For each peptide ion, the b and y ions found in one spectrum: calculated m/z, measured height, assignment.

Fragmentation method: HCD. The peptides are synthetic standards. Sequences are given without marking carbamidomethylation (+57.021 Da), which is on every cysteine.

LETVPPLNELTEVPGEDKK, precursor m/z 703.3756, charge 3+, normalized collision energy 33
833.438 (100) = y15++
673.352 (34) = y6
243.134 (27) = b2
344.182 (16) = b3
993.525 (14) = b9
275.208 (10) = y2
1002.510 (6) = y9
784.912 (6) = y14++
772.420 (5) = y7
147.113 (4) = y1
901.463 (3) = y8
390.235 (3) = y3
337.179 (3) = y6++
1115.594 (3) = y10
1568.817 (2) = y14
1244.637 (2) = y11
1358.680 (2) = y12
576.299 (2) = y5
882.973 (2) = y16++
443.250 (1) = b4
1471.764 (1) = y13
1665.869 (1) = y15
519.277 (1) = y4
750.440 (1) = b7
558.301 (1) = y10++
864.483 (1) = b8

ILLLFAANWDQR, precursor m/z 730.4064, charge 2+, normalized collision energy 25
1007.469 (100) = y8
340.259 (78) = b3
860.401 (73) = y7
227.175 (64) = b2
789.364 (52) = y6
1120.553 (42) = y9
718.327 (34) = y5
1233.637 (27) = y10
453.344 (20) = b4
303.178 (16) = y2
604.284 (12) = y4
617.322 (12) = y10++
418.204 (10) = y3
600.412 (9) = b5
671.449 (9) = b6
560.780 (8) = y9++
504.238 (7) = y8++
742.486 (6) = b7
175.119 (4) = y1
673.864 (3) = y11++
856.529 (2) = b8
1042.608 (2) = b9
1346.722 (1) = y11
1157.635 (1) = b10

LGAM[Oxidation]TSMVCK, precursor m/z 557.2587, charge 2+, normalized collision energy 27
725.332 (100) = y6
1000.426 (95) = y9
307.143 (69) = y2
624.284 (55) = y5
472.206 (54) = y8++
872.367 (49) = y7
171.113 (45) = b2
242.150 (31) = b3
436.687 (31) = y7++
147.113 (30) = y1
389.185 (29) = b4
500.717 (28) = y9++
943.405 (25) = y8
406.212 (23) = y3
537.252 (18) = y4
807.374 (10) = b8
708.305 (8) = b7
967.405 (6) = b9
490.233 (5) = b5

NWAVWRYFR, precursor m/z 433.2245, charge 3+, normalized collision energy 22
499.272 (100) = y7++
463.753 (24) = y6++
592.312 (17) = y8++
414.219 (11) = y5++
301.130 (7) = b2
372.167 (2) = b3
175.119 (2) = y1
321.180 (2) = y4++
485.251 (1) = y3

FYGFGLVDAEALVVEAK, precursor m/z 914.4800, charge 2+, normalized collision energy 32
1044.557 (100) = y10
368.160 (79) = b3
1143.626 (75) = y11
311.139 (52) = b2
1313.731 (49) = y13
446.261 (46) = y4
218.150 (42) = y2
929.530 (34) = y9
347.193 (30) = y3
545.329 (29) = y5
147.113 (24) = y1
858.493 (23) = y8
729.451 (22) = y7
1517.821 (20) = y15
1256.710 (17) = y12
658.413 (12) = y6
1460.800 (11) = y14